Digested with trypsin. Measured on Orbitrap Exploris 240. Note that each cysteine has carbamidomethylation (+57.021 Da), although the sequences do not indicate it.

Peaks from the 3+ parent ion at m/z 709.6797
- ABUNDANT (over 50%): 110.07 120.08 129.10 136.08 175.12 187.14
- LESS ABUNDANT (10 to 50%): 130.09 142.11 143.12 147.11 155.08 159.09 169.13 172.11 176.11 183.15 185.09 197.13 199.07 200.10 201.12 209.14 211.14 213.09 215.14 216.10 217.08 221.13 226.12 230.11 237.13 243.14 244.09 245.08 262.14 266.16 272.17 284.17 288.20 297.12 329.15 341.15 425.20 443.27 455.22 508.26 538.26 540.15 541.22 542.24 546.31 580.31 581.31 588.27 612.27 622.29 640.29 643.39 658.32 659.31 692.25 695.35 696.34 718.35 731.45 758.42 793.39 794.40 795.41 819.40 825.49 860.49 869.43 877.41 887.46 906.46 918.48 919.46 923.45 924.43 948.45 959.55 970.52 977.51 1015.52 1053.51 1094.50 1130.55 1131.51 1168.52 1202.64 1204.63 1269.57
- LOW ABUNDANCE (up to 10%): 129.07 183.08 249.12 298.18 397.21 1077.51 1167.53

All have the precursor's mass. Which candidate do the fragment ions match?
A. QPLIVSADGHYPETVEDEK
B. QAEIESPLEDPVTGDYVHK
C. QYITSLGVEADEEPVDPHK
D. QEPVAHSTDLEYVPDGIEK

Pick B, QAEIESPLEDPVTGDYVHK.

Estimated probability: 99%
Explained peaks: 147.11 [y1] | 284.17 [y2] | 546.31 [y4] | 718.35 [y6] | 819.40 [y7] | 918.48 [y8] | 1015.52 [y9] | 508.26 [y9^2] | 1130.55 [y10] | 200.10 [b2] | 329.15 [b3] | 658.32 [b6] | 129.10 [y1-H2O] | 130.09 [y1-NH3] | 266.16 [y2-H2O] | 183.08 [b2-NH3] | 425.20 [b4-NH3] | 640.29 [b6-H2O] | 1094.50 [b10-H2O] | 172.11 [a2] | 298.18 [int. SPL] | 455.22 [int. PLED] | 110.07 [imm. H] | 136.08 [imm. Y]
Another precursor seems to contribute: TINEVETQILTR (2+), giving 175.12 [y1] | 215.14 [b2] | 731.45 [y6] | 860.49 [y7] | 959.55 [y8] | 1202.64 [y10]